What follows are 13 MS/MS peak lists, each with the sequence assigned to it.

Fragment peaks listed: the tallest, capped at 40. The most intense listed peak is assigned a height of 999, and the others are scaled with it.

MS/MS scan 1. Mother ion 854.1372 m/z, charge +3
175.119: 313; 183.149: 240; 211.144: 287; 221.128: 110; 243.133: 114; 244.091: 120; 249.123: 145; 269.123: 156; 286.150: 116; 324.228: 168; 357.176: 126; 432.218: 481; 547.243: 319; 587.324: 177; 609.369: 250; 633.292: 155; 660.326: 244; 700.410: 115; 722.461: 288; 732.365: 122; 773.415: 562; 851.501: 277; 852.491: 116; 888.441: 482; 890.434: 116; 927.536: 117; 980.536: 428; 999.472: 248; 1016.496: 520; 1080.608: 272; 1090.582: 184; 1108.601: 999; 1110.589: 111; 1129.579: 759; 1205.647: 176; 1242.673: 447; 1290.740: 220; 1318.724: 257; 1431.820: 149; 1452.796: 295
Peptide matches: {"ERPLLLEEQPLLLQDLLDQER": 0.99}
Ions assigned: y1 (175.119) | internal PL-CO (183.149) | internal PL (211.144) | internal LE (243.133) | internal QD (244.091) | b2-NH3 (269.123) | b2 (286.150) | internal PLL (324.228) | internal LQD (357.176) | y3 (432.218) | y4 (547.243) | b5 (609.369) | y5 (660.326) | b6 (722.461) | y6 (773.415) | b7 (851.501) | y7 (888.441) | b8 (980.536) | y8-NH3 (999.472) | y8 (1016.496) | y18-H2O^2+ (1080.608) | b9-H2O (1090.582) | b9 (1108.601) | y9 (1129.579) | b10 (1205.647) | y10 (1242.673) | a11 (1290.740) | b11 (1318.724) | b12 (1431.820) | y12 (1452.796)

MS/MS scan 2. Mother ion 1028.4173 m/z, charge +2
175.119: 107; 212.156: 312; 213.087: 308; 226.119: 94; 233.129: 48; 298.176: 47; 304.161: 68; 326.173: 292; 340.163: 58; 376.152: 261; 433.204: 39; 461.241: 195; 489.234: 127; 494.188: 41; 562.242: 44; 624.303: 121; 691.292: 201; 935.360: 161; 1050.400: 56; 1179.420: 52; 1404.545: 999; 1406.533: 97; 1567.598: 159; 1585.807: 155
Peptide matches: {"YPDLYPQEDEDEEEER": 0.99}
Ions assigned: y1 (175.119) | internal PD (213.087) | internal PQ (226.119) | a2 (233.129) | y2 (304.161) | internal PDL (326.173) | b3 (376.152) | y3 (433.204) | a4 (461.241) | b4 (489.234) | y4 (562.242) | y5 (691.292) | y7 (935.360) | y8 (1050.400) | y9 (1179.420) | y11 (1404.545) | y12 (1567.598)

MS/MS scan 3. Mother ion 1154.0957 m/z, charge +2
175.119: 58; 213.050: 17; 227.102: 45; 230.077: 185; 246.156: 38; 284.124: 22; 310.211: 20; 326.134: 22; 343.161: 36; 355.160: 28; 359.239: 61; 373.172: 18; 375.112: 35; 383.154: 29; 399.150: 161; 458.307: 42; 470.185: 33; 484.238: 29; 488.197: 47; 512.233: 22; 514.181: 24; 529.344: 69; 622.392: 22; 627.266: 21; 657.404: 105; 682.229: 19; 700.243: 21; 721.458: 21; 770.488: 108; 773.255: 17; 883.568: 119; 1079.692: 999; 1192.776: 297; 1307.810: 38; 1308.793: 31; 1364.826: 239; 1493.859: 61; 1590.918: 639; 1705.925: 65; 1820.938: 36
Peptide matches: {"DNLGSDDPEGDIPVLLQAVLAR": 0.99}
Ions assigned: y1 (175.119) | b2-NH3 (213.050) | internal PE (227.102) | b2 (230.077) | y2 (246.156) | internal PEG (284.124) | internal IPV (310.211) | b3-NH3 (326.134) | b3 (343.161) | y3 (359.239) | internal LGSD (373.172) | internal GSDD (375.112) | b4-NH3 (383.154) | internal DPEG (399.150) | y4 (458.307) | b5-NH3 (470.185) | internal PEGDI (512.233) | y5 (529.344) | internal PVLLQA (622.392) | y6 (657.404) | b7-NH3 (700.243) | y7 (770.488) | y8 (883.568) | y10 (1079.692) | y11 (1192.776) | y12 (1307.810) | y13 (1364.826) | y14 (1493.859) | y15 (1590.918)

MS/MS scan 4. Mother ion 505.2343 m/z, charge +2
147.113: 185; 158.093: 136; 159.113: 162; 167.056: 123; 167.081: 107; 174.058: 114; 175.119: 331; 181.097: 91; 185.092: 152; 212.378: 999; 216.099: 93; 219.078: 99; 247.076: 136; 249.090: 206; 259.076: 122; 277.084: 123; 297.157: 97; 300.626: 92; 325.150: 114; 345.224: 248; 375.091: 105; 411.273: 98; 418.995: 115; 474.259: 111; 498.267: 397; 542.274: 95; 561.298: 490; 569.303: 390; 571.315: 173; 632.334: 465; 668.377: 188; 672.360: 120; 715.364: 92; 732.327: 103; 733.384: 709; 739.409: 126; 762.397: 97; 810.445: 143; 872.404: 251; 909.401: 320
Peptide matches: {"M(ox)ETASELGR": 0.99}
Ions assigned: y1-NH3 (158.093) | y1 (175.119) | a2 (249.090) | b2-H2O (259.076) | b2 (277.084) | y3 (345.224) | y5 (561.298) | y6 (632.334) | y7-H2O (715.364) | y7 (733.384)

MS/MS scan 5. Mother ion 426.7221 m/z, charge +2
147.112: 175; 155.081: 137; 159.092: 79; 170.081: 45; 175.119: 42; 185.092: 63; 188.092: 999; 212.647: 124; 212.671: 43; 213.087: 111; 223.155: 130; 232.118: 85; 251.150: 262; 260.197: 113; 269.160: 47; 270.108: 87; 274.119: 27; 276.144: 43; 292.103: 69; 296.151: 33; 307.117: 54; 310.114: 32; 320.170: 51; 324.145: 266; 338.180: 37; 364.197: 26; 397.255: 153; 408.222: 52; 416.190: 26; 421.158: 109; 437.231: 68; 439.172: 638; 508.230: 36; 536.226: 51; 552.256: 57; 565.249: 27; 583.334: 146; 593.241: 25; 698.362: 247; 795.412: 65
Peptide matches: {"GPDWHLK": 0.99}
Ions assigned: y1 (147.112) | b2 (155.081) | imm. W (159.092) | y2 (260.197) | b3 (270.108) | y3 (397.255) | internal WHL (437.231) | internal DWH (439.172) | internal PDWH (536.226) | internal DWHL (552.256) | a5 (565.249) | y4 (583.334) | b5 (593.241) | y5 (698.362) | y6 (795.412)

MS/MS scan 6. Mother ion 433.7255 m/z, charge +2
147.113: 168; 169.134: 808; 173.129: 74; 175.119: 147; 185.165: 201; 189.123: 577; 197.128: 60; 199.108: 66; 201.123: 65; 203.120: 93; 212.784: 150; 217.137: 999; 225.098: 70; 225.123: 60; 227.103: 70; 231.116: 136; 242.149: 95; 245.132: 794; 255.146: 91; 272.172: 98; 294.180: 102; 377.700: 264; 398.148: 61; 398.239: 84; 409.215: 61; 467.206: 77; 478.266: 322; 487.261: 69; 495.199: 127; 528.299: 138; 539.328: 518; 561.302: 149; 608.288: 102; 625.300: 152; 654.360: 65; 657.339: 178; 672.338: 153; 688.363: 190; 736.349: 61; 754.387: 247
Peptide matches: {"LQM(ox)PSFK": 0.90}
Ions assigned: y1 (147.113) | b2-NH3 (225.123) | b2 (242.149) | y2 (294.180) | y4 (478.266) | y5-CH4SO (561.302) | y5 (625.300)

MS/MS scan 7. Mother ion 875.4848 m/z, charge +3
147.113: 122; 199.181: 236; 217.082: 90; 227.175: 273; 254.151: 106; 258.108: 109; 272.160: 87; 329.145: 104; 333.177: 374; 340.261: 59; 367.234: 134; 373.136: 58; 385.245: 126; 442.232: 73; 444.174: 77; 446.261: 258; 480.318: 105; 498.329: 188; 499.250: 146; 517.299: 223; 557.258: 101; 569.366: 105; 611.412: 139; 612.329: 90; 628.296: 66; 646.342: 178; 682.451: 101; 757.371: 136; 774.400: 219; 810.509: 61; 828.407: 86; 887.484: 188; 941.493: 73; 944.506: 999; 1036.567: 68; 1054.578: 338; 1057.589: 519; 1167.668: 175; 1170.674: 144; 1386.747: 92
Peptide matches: {"LLLSALAQEDLASEILGLQEAIGEK": 0.99}
Ions assigned: y1 (147.113) | a2 (199.181) | internal SE (217.082) | b2 (227.175) | internal LSA-H2O (254.151) | internal QE (258.108) | internal LSA (272.160) | internal AQE (329.145) | y3 (333.177) | b3 (340.261) | internal QED (373.136) | internal LLSA (385.245) | internal LAQE (442.232) | internal AQED (444.174) | y4 (446.261) | b5-H2O (480.318) | b5 (498.329) | y5 (517.299) | b6 (611.412) | y6 (646.342) | b7 (682.451) | y7-NH3 (757.371) | y7 (774.400) | b8 (810.509) | y8 (887.484) | y9 (944.506) | b10-H2O (1036.567) | b10 (1054.578) | y10 (1057.589) | b11 (1167.668) | y11 (1170.674) | y13 (1386.747)

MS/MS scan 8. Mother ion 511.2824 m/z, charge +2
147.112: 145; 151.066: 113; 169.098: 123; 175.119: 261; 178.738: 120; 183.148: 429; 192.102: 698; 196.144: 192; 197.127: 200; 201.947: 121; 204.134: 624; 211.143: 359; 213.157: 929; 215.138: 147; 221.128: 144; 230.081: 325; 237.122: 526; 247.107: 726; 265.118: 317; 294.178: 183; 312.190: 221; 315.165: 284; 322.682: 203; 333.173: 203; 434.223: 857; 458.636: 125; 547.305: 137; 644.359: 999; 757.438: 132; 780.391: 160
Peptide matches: {"YTLPLTEGK": 0.99}
Ions assigned: y1 (147.112) | internal LP-CO (183.148) | internal TL-H2O (197.127) | y2 (204.134) | internal LP (211.143) | internal TL (215.138) | a2 (237.122) | b2-H2O (247.107) | b2 (265.118) | internal TLP-H2O (294.178) | internal TLP (312.190) | y3-H2O (315.165) | y6^2+ (322.682) | y3 (333.173) | y4 (434.223) | y5 (547.305) | y6 (644.359) | y7 (757.438)

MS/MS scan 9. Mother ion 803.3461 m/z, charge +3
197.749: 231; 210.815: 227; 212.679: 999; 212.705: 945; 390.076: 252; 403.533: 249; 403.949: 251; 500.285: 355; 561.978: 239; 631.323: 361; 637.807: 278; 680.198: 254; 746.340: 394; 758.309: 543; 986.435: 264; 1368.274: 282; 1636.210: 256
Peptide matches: {"DRNENEVESTSSANEDMPVER": 0.90}
Ions assigned: y4 (500.285) | y5 (631.323) | y6 (746.340) | b6 (758.309) | b8 (986.435)

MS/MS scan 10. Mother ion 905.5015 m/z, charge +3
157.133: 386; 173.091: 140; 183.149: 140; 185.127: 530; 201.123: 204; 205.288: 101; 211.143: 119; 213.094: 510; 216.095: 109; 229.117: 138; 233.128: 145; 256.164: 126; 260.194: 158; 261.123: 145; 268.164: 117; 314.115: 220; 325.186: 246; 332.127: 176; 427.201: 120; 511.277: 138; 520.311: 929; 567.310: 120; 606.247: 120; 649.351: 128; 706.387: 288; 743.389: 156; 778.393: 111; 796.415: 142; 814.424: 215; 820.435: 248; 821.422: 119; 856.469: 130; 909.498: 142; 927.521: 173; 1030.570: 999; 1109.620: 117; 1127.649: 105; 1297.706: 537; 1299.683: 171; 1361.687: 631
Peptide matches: {"ALATEVTAGLLSLLPSM(ox)PLNWPYLK": 0.90}
Ions assigned: a2 (157.133) | internal AT (173.091) | internal LP-CO (183.149) | b2 (185.127) | internal VT (201.123) | internal LP (211.143) | internal EV (229.117) | internal PY-CO (233.128) | b3 (256.164) | y2 (260.194) | internal PY (261.123) | internal PSM(ox)-H2O (314.115) | internal PLN (325.186) | internal PSM(ox) (332.127) | y4 (520.311) | b6-H2O (567.310) | y5 (706.387) | b9-H2O (796.415) | b9 (814.424) | y6 (820.435) | b10-H2O (909.498) | b10 (927.521) | y8 (1030.570) | b12-H2O (1109.620) | y11 (1361.687)

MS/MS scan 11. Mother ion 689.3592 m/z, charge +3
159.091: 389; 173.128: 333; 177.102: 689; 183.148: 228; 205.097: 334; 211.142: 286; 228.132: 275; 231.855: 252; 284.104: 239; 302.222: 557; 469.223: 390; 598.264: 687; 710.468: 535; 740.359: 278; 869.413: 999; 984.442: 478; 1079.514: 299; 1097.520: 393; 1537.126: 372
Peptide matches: {"GFDPLLNLVLDGTIEYMR": 0.90}
Ions assigned: a2 (177.102) | internal PL-CO (183.148) | b2 (205.097) | internal PL (211.142) | internal LN (228.132) | y3 (469.223) | y4 (598.264) | b7-NH3 (740.359) | y7 (869.413) | y8 (984.442) | y9-H2O (1079.514) | y9 (1097.520)

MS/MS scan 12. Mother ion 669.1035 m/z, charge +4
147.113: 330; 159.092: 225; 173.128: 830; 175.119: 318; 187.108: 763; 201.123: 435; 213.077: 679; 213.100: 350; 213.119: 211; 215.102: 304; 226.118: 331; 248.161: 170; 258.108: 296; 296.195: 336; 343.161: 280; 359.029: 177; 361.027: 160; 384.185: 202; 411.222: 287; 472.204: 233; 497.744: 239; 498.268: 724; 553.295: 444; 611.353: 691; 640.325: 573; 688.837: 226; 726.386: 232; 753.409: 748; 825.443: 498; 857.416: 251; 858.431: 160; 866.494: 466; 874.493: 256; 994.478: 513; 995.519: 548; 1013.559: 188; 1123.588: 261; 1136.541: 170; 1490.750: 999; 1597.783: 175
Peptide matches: {"LSLVLDKDEVAPQSAIHMDLPPER": 0.90}
Ions assigned: a2 (173.128) | y1 (175.119) | b2 (201.123) | internal PQ (226.118) | b3-H2O (296.195) | y3-NH3 (384.185) | y8^2+ (497.744) | y4 (498.268) | y5 (611.353) | y12-NH3^2+ (688.837) | y6 (726.386) | y7 (857.416) | b8-H2O (866.494) | y8 (994.478) | b9 (1013.559) | y13 (1490.750)

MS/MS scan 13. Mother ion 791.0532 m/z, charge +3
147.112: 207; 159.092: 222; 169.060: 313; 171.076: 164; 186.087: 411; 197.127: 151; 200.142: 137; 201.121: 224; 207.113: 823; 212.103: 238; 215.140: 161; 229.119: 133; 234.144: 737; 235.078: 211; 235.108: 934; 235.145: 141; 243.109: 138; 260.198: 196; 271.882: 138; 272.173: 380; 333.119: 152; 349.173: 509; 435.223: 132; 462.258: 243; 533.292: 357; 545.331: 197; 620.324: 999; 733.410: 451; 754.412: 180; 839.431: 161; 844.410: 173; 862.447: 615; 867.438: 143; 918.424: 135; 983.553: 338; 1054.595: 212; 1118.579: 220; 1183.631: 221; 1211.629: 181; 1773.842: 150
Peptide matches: {"GQM(ox)SSFLLSTANQQEISALDSK": 0.99}
Ions assigned: y1 (147.112) | b2-NH3 (169.060) | b2 (186.087) | internal LS (201.121) | internal SF-CO (207.113) | internal LD (229.119) | y2 (234.144) | internal SF (235.108) | internal NQ (243.109) | b3 (333.119) | y3 (349.173) | internal SSFL (435.223) | y4 (462.258) | y5 (533.292) | y6 (620.324) | y7 (733.410) | y8 (862.447) | y10 (1118.579)

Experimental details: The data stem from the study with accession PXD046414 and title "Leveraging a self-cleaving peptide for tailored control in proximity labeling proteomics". The sample analysed here came from Homo sapiens. Enzymatic digestion was performed using trypsin. The mass spectrometer used for acquisition was Q Exactive HF. Fragment m/z values are singly charged equivalents where a charge could be assigned, and as recorded otherwise.